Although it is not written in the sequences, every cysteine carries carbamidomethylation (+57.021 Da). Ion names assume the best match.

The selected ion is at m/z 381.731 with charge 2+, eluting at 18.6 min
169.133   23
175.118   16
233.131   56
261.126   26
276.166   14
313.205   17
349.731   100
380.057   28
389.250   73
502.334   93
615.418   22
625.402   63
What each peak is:
233.131 a(2)
261.126 b(2)
349.731 precursor-CH4SO++
389.250 y(4)
502.334 y(5)
615.418 y(6)
Candidates, best first:
1. M(ox)LIGKGK | 0.98
Modified residues: oxidation on M1; Molecular formula: C33H63N9O9S; Calculated mass: 761.4469 Da; Explained intensity: 70%; Backbone bonds with an ion: 3 of 6; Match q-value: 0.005; Neutral mass: 761.447 Da

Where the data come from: The protease here was trypsin. Instrument of acquisition: Orbitrap Astral.